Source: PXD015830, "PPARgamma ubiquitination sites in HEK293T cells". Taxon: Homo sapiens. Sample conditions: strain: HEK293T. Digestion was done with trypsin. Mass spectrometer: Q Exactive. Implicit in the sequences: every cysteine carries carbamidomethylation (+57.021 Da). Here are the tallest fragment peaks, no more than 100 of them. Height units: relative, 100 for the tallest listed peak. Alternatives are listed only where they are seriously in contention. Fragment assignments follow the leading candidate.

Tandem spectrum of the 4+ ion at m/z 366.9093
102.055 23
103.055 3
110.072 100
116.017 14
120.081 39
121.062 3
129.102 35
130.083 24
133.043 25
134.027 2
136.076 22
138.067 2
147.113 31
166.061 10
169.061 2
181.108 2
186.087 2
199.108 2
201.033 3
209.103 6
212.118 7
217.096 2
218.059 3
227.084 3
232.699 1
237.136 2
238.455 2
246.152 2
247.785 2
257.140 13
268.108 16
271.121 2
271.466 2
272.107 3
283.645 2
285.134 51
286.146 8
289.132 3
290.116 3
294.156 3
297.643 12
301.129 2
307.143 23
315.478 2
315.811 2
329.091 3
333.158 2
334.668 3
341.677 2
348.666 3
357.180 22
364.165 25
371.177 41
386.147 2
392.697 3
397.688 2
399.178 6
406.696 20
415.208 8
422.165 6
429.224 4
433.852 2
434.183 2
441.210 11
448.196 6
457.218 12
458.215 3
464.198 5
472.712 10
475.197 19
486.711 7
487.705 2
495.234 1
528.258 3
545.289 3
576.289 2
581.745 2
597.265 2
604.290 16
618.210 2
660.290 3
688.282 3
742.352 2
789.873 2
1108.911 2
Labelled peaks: y1 147.113, y2 307.143, y3 364.165, b2 285.134, b3 448.196, b5 604.290, b6++ 371.177, b6+++ 247.785, b7++ 406.696, b7+++ 271.466, b8++ 486.711, y1-H2O 129.102, y2-H2O 289.132, y2-NH3 290.116, y4-H2O 475.197, y7-H2O++ 422.165, y10-H2O++ 581.745, b7-H2O++ 397.688, a2 257.140, a5 576.289, int(HA-CO) 181.108, int(HA) 209.103, int(GC) 218.059, int(VH) 237.136, int(GVH) 294.156, int(HY) 301.129, int(HYGV) 457.218, immonium E 102.055, immonium H 110.072, immonium F 120.081, immonium C(cam) 133.043, immonium Y 136.076
Candidates:
  FHYGVHACEGCK | 99%
Mods: only the fixed ones
Formula: C63H89N19O18S2
Calculated monoisotopic mass: 1463.6074 Da
Error: +0.4 ppm
Share of listed intensity explained: 69%
Backbone bonds with an ion: 9 of 11
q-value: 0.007